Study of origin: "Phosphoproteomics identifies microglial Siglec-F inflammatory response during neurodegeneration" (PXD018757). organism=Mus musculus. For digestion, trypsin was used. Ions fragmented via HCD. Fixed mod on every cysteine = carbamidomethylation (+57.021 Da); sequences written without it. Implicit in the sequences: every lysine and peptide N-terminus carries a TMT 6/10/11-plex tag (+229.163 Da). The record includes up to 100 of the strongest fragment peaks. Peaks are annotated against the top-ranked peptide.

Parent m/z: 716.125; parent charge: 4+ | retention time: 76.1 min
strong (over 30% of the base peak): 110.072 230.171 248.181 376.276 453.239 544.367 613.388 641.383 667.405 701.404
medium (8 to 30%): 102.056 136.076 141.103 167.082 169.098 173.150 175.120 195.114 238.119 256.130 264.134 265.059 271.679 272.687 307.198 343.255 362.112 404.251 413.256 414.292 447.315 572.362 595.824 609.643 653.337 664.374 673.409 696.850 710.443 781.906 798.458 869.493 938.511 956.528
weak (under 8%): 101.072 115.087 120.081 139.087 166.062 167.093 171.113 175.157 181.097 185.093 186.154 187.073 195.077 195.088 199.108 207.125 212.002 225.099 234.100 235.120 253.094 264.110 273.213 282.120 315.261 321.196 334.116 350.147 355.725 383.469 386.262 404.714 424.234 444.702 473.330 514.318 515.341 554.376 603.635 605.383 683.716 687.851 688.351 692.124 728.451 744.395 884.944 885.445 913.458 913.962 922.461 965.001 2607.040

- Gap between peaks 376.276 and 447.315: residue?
  The interval measures 71.039 and matches alanine (A), residue mass 71.037.

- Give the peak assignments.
  376.276 y(1) | 447.315 y(2) | 544.367 y(3) | 272.687 y(3)^2 | 404.714 y(5)^2 | 453.239 y(6)^2 | 603.635 y(15)^3 | 343.255 b(1) | 414.292 b(2) | 515.341 b(3) | 572.362 b(4) | 701.404 b(5) | 798.458 b(6) | 869.493 b(7) | 956.528 b(8) | 595.824 b(10)^2 | 653.337 b(11)^2 | 696.850 b(12)^2 | 781.906 b(14)^2 | 922.461 b(17)^2 | 613.388 y(4)-H3PO4 | 307.198 y(4)-H3PO4^2 | 710.443 y(5)-H3PO4 | 355.725 y(5)-H3PO4^2 | 404.251 y(6)-H3PO4^2 | 938.511 b(8)-H2O | 687.851 b(12)-H2O^2 | 744.395 b(13)-H2O^2 | 884.944 b(16)-H2O^2 | 913.458 b(17)-H2O^2 | 315.261 a(1) | 673.409 a(5) | 141.103 int PA-CO | 167.082 int SP-H2O | 167.093 int GH-CO | 169.098 int PA | 171.113 int LG | 185.093 int SP | 187.073 int GE | 195.088 int GH | 195.114 int PP | 207.125 int PH-CO | 225.099 int HS | 235.120 int PH | 238.119 int PAS-H2O | 253.094 int HD | 256.130 int PAS | 264.110 int GHS-H2O | 265.059 int PS[Phospho] | 282.120 int GHS | 350.147 int PHD | 362.112 int PPS[Phospho] | 102.056 imm. E | 110.072 imm. H | 230.171 intact tag | 688.351 b(12)-H2O^2 13C | 885.445 b(16)-H2O^2 13C | 913.962 b(17)-H2O^2 13C

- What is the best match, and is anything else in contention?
  LATGEPASPHDSLGHSGLPPS[Phospho]PAK
Confidence: 0.99

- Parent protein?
  Voltage-dependent P/Q-type calcium channel subunit alpha-1A (Cacna1a, P97445), residues 1031 to 1054.

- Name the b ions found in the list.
  b1, b2, b3, b4, b5, b6, b7, b8, b10, b11, b12, b14 and b17.

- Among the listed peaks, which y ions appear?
  y1, y2, y3, y5, y6 and y15.

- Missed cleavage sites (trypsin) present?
  No missed sites.